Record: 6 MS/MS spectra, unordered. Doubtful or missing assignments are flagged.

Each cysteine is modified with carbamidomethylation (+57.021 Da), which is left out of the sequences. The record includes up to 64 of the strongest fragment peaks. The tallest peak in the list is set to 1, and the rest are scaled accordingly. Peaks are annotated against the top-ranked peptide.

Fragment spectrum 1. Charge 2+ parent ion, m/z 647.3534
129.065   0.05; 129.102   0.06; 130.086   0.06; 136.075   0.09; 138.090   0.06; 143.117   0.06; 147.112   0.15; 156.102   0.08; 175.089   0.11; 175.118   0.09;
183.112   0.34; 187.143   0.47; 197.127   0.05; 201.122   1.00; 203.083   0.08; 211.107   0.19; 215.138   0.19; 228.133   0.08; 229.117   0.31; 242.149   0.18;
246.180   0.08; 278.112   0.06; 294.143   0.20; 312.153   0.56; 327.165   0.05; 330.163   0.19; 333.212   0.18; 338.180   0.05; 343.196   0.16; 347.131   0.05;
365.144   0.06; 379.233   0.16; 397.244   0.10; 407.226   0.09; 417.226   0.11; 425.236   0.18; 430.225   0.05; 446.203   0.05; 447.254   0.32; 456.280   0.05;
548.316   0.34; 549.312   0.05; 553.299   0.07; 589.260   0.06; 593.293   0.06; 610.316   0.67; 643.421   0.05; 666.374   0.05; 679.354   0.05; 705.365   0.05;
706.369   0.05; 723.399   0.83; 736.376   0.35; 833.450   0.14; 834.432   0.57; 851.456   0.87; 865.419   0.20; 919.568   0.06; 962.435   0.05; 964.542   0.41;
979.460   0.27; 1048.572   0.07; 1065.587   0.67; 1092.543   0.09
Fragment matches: 147.11 -> y1+ +K, 246.18 -> y2+ +V, 333.21 -> y3+ +S, 447.25 -> y4+ +N, 610.32 -> y5+ +Y, 723.40 -> y6+ +L, 851.46 -> y7+ +Q, 964.54 -> y8+ +L, 1065.59 -> y9+ +T, 229.12 -> b2+ +EV, 330.16 -> b3+ +T, 129.10 -> y1-H2O+, 130.09 -> y1-NH3+, 430.23 -> y4-NH3+, 593.29 -> y5-NH3+, 706.37 -> y6-NH3+, 833.45 -> y7-H2O+, 834.43 -> y7-NH3+, 417.23 -> y7-H2O++, 211.11 -> b2-H2O+, 312.15 -> b3-H2O+, 425.24 -> b4-H2O+, 553.30 -> b5-H2O+, 666.37 -> b6-H2O+, 201.12 -> a2+, 187.14 -> TL-CO internal, 197.13 -> TL-H2O internal, 215.14 -> TL internal, 242.15 -> LQ internal, 278.11 -> YN internal, 343.20 -> TLQ internal, 347.13 -> YNS-H2O internal, 365.14 -> YNS internal, 456.28 -> TLQL internal, 136.08 -> immonium Y
Putative IDs: {"EVTLQLYNSVK": 0.99}

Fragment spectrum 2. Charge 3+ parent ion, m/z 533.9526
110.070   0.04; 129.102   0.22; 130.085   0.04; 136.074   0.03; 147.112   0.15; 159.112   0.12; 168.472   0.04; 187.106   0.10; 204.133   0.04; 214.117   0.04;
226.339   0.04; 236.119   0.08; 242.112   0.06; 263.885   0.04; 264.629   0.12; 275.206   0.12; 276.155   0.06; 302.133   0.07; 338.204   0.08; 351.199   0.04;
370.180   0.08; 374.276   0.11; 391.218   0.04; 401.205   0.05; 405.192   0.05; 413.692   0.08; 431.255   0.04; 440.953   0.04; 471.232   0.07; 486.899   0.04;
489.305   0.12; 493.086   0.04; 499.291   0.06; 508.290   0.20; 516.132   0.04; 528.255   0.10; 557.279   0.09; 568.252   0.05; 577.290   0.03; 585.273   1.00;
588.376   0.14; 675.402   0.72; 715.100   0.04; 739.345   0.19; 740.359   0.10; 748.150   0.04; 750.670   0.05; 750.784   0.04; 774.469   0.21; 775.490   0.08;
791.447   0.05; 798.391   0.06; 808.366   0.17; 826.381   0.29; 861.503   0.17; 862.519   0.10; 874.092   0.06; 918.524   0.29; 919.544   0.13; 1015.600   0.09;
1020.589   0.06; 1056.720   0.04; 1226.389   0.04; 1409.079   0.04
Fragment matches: 147.11 -> y1+ +K, 275.21 -> y2+ +K, 374.28 -> y3+ +V, 489.31 -> y4+ +D, 588.38 -> y5+ +V, 675.40 -> y6+ +S, 338.20 -> y6++, 774.47 -> y7+ +V, 861.50 -> y8+ +S, 431.26 -> y8++, 918.52 -> y9+ +G, 508.29 -> y10++ +P, 471.23 -> b4+, 236.12 -> b4++, 528.26 -> b5+ +G, 264.63 -> b5++, 585.27 -> b6+ +G, 739.35 -> b8+ +PG, 370.18 -> b8++, 826.38 -> b9+ +S, 413.69 -> b9++, 129.10 -> y1-H2O+, 130.09 -> y1-NH3+, 499.29 -> y10-H2O++, 568.25 -> b6-NH3+, 808.37 -> b9-H2O+, 557.28 -> a6+, 159.11 -> SV-CO internal, 187.11 -> SV internal, 242.11 -> PGS internal, 302.13 -> SVD internal, 401.21 -> VSVD internal
Putative IDs: {"REGQGGPGSVSVDVKK": 0.99}

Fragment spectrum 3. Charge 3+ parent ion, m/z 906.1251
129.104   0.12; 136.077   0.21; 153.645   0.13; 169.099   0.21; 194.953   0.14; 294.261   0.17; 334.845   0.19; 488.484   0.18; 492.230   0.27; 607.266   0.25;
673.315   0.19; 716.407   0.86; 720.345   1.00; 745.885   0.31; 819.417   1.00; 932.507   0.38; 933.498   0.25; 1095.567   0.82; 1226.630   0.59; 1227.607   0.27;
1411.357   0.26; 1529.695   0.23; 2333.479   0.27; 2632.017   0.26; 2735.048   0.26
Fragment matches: 492.23 -> y4+, 607.27 -> y5+ +D, 720.35 -> y6+ +I, 819.42 -> y7+ +V, 932.51 -> y8+ +L, 1095.57 -> y9+ +Y, 716.41 -> b6+, 745.89 -> b13++, 129.10 -> y1-H2O+, 169.10 -> PA internal, 136.08 -> immonium Y
Putative IDs: {"M(ox)KVEVLPALTDNYMYLVIDDETK": 0.90}

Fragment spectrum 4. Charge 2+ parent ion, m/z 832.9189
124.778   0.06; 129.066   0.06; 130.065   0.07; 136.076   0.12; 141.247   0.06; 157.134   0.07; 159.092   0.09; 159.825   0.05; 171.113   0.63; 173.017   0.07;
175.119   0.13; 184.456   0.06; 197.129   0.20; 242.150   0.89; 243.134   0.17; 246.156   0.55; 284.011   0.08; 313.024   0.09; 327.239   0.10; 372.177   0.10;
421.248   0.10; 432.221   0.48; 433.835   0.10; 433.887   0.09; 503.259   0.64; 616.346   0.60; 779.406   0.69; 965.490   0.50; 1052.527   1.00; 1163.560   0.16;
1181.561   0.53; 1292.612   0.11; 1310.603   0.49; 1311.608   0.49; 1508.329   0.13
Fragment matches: 175.12 -> y1+ +R, 246.16 -> y2+ +A, 432.22 -> y4+ +GE, 503.26 -> y5+ +A, 616.35 -> y6+ +L, 779.41 -> y7+ +Y, 965.49 -> y8+ +W, 1052.53 -> y9+ +S, 1181.56 -> y10+ +E, 1310.60 -> y11+ +E, 171.11 -> b2+ +IG, 242.15 -> b3+ +A, 1163.56 -> y10-H2O+, 129.07 -> GA internal, 243.13 -> LE internal, 372.18 -> LEE internal, 136.08 -> immonium Y, 159.09 -> immonium W, 1311.61 -> y11+ 13C
Putative IDs: {"IGALEESWYLAGEAR": 0.99}

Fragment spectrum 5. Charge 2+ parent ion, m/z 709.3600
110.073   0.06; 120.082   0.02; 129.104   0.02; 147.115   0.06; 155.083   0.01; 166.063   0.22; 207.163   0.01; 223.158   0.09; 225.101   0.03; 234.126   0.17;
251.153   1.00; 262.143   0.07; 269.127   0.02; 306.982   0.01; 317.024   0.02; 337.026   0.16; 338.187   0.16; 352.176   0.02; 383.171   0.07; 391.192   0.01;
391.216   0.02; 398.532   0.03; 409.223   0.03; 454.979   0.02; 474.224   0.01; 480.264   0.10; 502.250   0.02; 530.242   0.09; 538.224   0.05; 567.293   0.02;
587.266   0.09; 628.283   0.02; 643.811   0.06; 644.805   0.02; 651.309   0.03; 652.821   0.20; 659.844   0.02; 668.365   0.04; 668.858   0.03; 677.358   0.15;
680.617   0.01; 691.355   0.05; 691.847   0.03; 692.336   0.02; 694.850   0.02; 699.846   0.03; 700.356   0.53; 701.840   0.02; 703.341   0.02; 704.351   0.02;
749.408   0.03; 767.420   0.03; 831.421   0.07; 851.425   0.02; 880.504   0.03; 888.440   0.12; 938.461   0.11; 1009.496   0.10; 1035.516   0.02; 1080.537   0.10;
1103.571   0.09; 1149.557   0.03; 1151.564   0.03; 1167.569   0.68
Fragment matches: 147.12 -> y1+ +K, 262.14 -> y2+ +D, 391.19 -> y3+ +E, 538.22 -> y4+ +M(ox), 651.31 -> y5+ +I, 851.43 -> y7+ +SL, 938.46 -> y8+ +S, 1009.50 -> y9+ +A, 1080.54 -> y10+ +A, 1167.57 -> y11+ +S, 652.82 -> y12++ +H, 251.15 -> b2+ +IH, 338.19 -> b3+ +S, 409.22 -> b4+ +A, 480.26 -> b5+ +A, 567.29 -> b6+ +S, 767.42 -> b8+ +SL, 880.50 -> b9+ +I, 129.10 -> y1-H2O+, 474.22 -> y4-CH4SO+, 1103.57 -> y11-CH4SO+, 1149.56 -> y11-H2O+, 643.81 -> y12-H2O++, 391.22 -> b4-H2O+, 749.41 -> b8-H2O+, 223.16 -> a2+, 677.36 -> parent-CH4SO++, 700.36 -> parent-H2O++, 225.10 -> HS internal, 110.07 -> immonium H
Putative IDs: {"IHSAASSLIM(ox)EDK": 0.99}

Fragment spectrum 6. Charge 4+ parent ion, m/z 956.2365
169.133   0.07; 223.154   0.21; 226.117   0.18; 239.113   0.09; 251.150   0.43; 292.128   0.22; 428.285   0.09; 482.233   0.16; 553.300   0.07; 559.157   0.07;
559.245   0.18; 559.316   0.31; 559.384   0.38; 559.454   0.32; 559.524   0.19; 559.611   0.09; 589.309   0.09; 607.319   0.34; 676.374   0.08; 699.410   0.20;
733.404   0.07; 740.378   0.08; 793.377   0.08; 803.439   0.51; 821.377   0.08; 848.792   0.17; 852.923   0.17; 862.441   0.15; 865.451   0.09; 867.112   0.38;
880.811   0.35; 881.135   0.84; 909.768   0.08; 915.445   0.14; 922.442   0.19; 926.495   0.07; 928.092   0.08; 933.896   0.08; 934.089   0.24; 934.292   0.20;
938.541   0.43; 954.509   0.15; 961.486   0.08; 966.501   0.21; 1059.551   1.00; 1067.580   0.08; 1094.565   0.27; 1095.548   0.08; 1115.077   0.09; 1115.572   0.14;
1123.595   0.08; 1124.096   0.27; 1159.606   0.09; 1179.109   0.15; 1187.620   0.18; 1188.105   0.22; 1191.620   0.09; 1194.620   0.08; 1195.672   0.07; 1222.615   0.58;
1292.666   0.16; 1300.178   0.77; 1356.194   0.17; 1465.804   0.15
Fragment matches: 699.41 -> y6+, 938.54 -> y9+ +PAA, 1067.58 -> y10+ +E, 1195.67 -> y11+ +K, 961.49 -> y18++, 1059.55 -> y20++ +PV, 1123.60 -> y21++ +Q, 1188.11 -> y22++ +Q(deam), 251.15 -> b2+ +HI, 607.32 -> b6+, 803.44 -> b8+ +PV, 966.50 -> b9+ +Y, 1094.57 -> b10+ +Q, 1222.62 -> b11+ +Q, 852.92 -> b15++, 1115.08 -> y21-NH3++, 1179.11 -> y22-H2O++, 1356.19 -> y25-NH3++, 589.31 -> b6-H2O+, 223.15 -> a2+, 1194.62 -> a11+, 226.12 -> QP internal, 292.13 -> YQ internal, 482.23 -> QQPQ internal, 553.30 -> PTSAPV internal, 1115.57 -> y21-NH3++ 13C
Putative IDs: {"HIPTSAPVYQQPQQ(deam)QPVAQSYGGYKEPAAPVSIQR": 0.40, "HIPTSAPVYQQPQQQ(deam)PVAQSYGGYKEPAAPVSIQR": 0.20, "HIPTSAPVYQQPQ(deam)QQPVAQSYGGYKEPAAPVSIQR": 0.15, "HIPTSAPVYQQPQQQPVAQSYGGYKEPAAPVSIQR via the M+1 peak": 0.05}

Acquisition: Taxon: Homo sapiens. Fragment ions were generated by HCD.